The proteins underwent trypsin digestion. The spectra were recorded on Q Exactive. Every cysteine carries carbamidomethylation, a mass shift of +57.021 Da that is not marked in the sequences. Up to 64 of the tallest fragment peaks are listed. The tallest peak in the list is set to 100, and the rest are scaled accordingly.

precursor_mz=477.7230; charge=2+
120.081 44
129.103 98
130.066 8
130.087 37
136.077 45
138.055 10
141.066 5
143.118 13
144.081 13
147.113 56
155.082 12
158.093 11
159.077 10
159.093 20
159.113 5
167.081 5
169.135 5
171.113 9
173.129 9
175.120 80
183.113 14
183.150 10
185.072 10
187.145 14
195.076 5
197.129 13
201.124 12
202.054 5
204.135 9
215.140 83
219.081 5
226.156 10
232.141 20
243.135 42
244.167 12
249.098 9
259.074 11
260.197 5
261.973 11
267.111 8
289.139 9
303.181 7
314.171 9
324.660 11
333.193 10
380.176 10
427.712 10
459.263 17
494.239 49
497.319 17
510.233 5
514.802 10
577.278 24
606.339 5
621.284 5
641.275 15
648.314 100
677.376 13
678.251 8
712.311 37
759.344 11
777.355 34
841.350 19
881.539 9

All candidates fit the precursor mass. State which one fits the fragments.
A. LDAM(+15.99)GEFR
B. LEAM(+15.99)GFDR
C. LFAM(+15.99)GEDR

Answer: B

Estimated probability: 0.99
Peak labels:
ion	m/z
y1	175.120
y4	494.239
y5	641.275
y6	712.311
y7	841.350
b2	243.135
b3	314.171
y1-17	158.093
y5-64	577.278
y6-64	648.314
y7-64	777.355
a2	215.140
imm. F	120.081